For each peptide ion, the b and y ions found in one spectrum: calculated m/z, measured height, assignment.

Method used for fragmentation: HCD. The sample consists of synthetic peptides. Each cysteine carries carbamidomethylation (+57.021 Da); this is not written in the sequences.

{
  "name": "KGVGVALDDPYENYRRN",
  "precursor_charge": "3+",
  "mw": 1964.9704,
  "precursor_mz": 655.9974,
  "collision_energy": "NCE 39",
  "mzs": [133.061, 186.124, 285.192, 289.162, 304.667, 342.214, 361.688, 428.232, 441.282, 507.741, 556.268, 613.781, 625.403, 671.295, 722.369, 727.837, 740.430, 763.355, 812.889, 841.400, 855.457, 919.445, 1111.528],
  "intensities": [20, 70, 140, 20, 20, 50, 40, 20, 50, 20, 1000, 90, 10, 20, 10, 10, 20, 50, 10, 60, 60, 40, 30],
  "annotation": ["y1", "b2", "b3", "y2", "y4++", "b4", "y5++", "b9++", "b5", "y7++", "y8++", "y9++", "b7", "y10++", "y5", "y11++", "b8", "y12++", "y13++", "y14++", "b9", "y16++", "y8"]
}

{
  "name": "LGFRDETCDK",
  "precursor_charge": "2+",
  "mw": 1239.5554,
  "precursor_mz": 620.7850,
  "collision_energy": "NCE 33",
  "mzs": [147.113, 171.113, 262.140, 318.181, 410.203, 422.170, 474.282, 523.218, 535.732, 547.732, 564.243, 652.261, 718.352, 767.288, 819.400, 923.389, 979.430, 1070.457, 1094.457, 1127.479],
  "intensities": [1000, 50, 400, 10, 40, 220, 70, 170, 70, 50, 230, 120, 260, 70, 230, 30, 170, 30, 690, 70],
  "annotation": ["y1", "b2", "y2", "b3", "b7++", "y3", "b4", "y4", "y8++", "b9++", "y9++", "y5", "b6", "y6", "b7", "y7", "b8", "y8", "b9", "y9"]
}

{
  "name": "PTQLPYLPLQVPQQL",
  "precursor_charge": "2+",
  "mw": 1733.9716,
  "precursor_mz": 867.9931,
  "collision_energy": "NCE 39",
  "mzs": [132.102, 199.108, 260.160, 327.166, 388.219, 440.250, 485.272, 537.303, 584.340, 700.366, 712.399, 813.451, 825.483, 910.503, 922.536, 1023.587],
  "intensities": [84, 84, 349, 1000, 72, 542, 711, 120, 120, 181, 84, 181, 12, 24, 12, 12],
  "annotation": ["y1", "b2", "y2", "b3", "y3", "b4", "y4", "b5", "y5", "b6", "y6", "b7", "y7", "b8", "y8", "b9"]
}

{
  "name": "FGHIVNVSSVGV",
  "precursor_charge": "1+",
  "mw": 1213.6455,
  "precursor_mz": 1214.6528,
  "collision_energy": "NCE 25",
  "mzs": [342.156, 455.240, 554.309, 661.352, 668.352, 760.420, 767.420, 854.452, 941.484, 1010.563, 1040.552, 1097.574],
  "intensities": [200, 290, 480, 30, 280, 70, 1000, 310, 240, 150, 710, 240],
  "annotation": ["b3", "b4", "b5", "y7", "b6", "y8", "b7", "b8", "b9", "y10", "b10", "b11"]
}

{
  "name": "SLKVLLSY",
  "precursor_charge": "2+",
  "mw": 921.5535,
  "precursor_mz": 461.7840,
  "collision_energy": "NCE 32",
  "mzs": [182.081, 201.123, 269.113, 329.218, 371.247, 382.197, 428.287, 541.371, 654.455, 722.445, 741.487],
  "intensities": [1000, 140, 650, 70, 10, 20, 230, 410, 200, 140, 70],
  "annotation": ["y1", "b2", "y2", "b3", "b7++", "y3", "b4", "b5", "b6", "y6", "b7"]
}

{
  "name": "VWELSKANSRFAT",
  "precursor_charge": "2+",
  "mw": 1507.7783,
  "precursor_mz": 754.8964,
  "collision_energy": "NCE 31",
  "mzs": [120.066, 286.155, 415.198, 447.743, 491.259, 494.272, 508.264, 528.282, 547.801, 586.315, 612.323, 615.314, 695.347, 705.362, 766.384, 814.446, 894.479, 981.511, 1094.595, 1223.638],
  "intensities": [90, 1000, 860, 60, 170, 30, 100, 100, 240, 160, 520, 50, 520, 650, 730, 50, 440, 920, 430, 520],
  "annotation": ["y1", "b2", "b3", "y8++", "y9++", "y4", "b9++", "b4", "y10++", "b10++", "y11++", "b5", "y6", "y12++", "y7", "b7", "y8", "y9", "y10", "y11"]
}

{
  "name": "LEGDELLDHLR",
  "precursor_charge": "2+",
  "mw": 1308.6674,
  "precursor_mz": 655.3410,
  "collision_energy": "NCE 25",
  "mzs": [175.119, 243.134, 288.203, 300.155, 383.732, 415.182, 425.262, 448.253, 505.767, 534.278, 540.289, 544.225, 598.799, 653.373, 657.309, 766.457, 770.393, 885.420, 895.500, 1010.527, 1022.479, 1067.548, 1135.563, 1196.591],
  "intensities": [130, 570, 120, 80, 20, 220, 260, 80, 50, 1000, 460, 140, 580, 580, 140, 340, 60, 50, 260, 90, 70, 980, 70, 110],
  "annotation": ["y1", "b2", "y2", "b3", "y6++", "b4", "y3", "y7++", "y8++", "y9++", "y4", "b5", "y10++", "y5", "b6", "y6", "b7", "b8", "y7", "y8", "b9", "y9", "b10", "y10"]
}

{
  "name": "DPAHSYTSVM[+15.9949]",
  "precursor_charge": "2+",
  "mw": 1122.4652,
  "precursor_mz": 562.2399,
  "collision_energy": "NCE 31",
  "mzs": [166.053, 265.122, 421.183, 508.215, 671.278, 772.326, 859.358, 958.427],
  "intensities": [1000, 170, 80, 50, 60, 90, 120, 120],
  "annotation": ["y1", "y2", "b4", "b5", "b6", "b7", "b8", "b9"]
}

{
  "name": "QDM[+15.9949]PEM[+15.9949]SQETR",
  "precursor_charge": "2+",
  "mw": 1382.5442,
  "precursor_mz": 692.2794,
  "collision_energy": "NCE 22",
  "mzs": [175.119, 244.093, 276.167, 391.128, 405.209, 497.219, 533.268, 570.737, 617.224, 620.300, 628.250, 764.259, 767.335, 851.291, 896.378, 979.350, 993.431, 1108.392, 1140.466, 1255.493],
  "intensities": [70, 110, 170, 370, 150, 770, 70, 350, 20, 260, 60, 30, 170, 20, 30, 20, 1000, 30, 90, 20],
  "annotation": ["y1", "b2", "y2", "b3", "y3", "y8++", "y4", "y9++", "b5", "y5", "y10++", "b6", "y6", "b7", "y7", "b8", "y8", "b9", "y9", "y10"]
}